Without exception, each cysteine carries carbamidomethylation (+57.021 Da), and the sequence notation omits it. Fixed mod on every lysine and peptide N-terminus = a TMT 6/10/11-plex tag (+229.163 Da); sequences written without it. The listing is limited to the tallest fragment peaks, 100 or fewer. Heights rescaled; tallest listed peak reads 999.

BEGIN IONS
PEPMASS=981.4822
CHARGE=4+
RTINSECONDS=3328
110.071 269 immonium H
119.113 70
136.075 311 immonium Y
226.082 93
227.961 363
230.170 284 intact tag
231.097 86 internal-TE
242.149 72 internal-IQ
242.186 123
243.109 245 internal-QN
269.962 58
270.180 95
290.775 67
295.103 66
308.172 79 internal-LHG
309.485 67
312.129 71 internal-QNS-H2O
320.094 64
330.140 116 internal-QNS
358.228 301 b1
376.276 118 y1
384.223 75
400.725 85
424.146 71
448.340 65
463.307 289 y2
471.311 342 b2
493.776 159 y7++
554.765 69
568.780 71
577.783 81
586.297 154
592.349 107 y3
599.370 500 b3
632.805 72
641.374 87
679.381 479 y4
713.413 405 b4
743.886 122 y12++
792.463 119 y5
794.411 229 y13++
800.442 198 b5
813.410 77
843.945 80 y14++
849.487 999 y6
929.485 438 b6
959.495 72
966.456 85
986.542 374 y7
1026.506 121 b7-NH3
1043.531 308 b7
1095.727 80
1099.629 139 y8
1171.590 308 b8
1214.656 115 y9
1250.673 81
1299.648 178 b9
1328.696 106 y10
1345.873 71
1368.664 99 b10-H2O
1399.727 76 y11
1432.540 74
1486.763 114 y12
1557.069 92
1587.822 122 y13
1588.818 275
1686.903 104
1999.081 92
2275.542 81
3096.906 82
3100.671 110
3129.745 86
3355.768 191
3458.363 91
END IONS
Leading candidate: QIQNSENQQSYQNSQTEVTSANDLHGLSESK (confidence 99%)
Explained intensity: 70% | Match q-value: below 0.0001

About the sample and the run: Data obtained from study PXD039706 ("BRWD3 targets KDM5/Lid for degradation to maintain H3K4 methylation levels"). The specimen is from Drosophila melanogaster. Protein cleavage by trypsin. Note that the data were acquired on Orbitrap Fusion with HCD fragmentation.